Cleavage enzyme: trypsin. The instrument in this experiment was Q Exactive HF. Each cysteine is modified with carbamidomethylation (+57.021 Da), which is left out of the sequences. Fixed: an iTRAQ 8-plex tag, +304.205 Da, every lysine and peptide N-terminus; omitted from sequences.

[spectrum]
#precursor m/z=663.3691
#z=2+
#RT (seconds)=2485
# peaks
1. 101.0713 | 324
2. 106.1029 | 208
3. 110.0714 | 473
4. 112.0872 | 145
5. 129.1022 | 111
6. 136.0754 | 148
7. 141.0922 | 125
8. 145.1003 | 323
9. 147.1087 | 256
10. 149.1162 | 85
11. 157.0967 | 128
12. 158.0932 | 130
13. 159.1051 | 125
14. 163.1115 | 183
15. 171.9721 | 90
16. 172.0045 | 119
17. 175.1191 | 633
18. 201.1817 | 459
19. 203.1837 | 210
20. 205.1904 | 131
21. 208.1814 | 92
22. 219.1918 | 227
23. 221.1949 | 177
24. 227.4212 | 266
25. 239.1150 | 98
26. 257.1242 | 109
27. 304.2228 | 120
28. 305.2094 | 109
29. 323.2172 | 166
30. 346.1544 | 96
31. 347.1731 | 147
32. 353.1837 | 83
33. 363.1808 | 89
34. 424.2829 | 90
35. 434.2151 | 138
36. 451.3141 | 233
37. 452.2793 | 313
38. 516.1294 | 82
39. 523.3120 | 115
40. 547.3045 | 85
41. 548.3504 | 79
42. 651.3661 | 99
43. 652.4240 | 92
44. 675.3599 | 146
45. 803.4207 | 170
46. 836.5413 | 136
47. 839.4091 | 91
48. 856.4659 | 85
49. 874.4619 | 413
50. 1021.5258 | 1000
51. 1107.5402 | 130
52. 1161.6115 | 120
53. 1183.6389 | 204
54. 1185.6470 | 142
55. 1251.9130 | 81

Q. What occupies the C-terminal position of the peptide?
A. Arginine, written R.

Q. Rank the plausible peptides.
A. FAQQIAGMR (99%)

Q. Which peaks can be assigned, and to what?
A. 175.1191 [y1] | 363.1808 [y3] | 434.2151 [y4] | 547.3045 [y5] | 675.3599 [y6] | 803.4207 [y7] | 874.4619 [y8] | 452.2793 [b1] | 523.3120 [b2] | 651.3661 [b3] | 158.0932 [y1-NH3] | 346.1544 [y3-NH3] | 424.2829 [a1] | 101.0713 [immonium Q] | 112.0872 [immonium R-NH3]

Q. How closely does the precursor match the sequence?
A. Theoretical m/z 663.3687; mass error +0.6 ppm.

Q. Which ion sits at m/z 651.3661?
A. m/z 651.3661 is labelled b3, which refers to the first 3 residues (FAQ), charge 1+.

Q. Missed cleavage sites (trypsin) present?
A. Missed cleavages: none.

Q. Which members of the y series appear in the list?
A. y1, y3, y4, y5, y6, y7 and y8.